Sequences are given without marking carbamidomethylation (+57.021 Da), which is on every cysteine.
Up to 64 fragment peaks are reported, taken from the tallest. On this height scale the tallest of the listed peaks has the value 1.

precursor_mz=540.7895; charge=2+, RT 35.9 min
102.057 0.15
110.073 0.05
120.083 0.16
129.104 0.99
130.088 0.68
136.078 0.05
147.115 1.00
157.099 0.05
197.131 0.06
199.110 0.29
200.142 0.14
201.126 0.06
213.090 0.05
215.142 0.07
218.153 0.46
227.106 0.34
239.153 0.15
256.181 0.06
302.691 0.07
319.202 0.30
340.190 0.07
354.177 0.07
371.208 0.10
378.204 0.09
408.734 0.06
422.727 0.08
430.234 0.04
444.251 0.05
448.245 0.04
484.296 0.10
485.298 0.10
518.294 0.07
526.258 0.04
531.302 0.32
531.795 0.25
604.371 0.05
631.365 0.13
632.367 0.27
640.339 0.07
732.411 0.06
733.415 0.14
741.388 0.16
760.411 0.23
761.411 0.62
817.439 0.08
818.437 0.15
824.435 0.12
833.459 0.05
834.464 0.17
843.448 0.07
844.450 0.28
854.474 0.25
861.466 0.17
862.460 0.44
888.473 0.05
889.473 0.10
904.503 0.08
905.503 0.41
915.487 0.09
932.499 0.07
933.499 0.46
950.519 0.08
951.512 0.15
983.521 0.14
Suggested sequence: PELTVYSGSK
Estimated probability: 0.99
Alternative assignments: none close
Modifications: none; Precursor error: +13.5 ppm; Intensity explained: 36%; Observed mass: 1079.564 Da
Matched peaks:
* 147.115 = y1
* 378.204 = y4
* 640.339 = y6
* 741.388 = y7
* 854.474 = y8
* 983.521 = y9
* 227.106 = b2
* 340.190 = b3
* 129.104 = y1-H2O
* 130.088 = y1-NH3
* 199.110 = a2
* 102.057 = imm. E
* 136.078 = imm. Y

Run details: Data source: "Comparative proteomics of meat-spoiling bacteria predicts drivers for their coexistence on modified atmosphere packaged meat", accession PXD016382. The sample: material: bacterial cells; medium: meat simulation medium; time: exponential growth phase. Protease used: trypsin. Acquisition details: instrument Q Exactive HF-X, fragmentation HCD.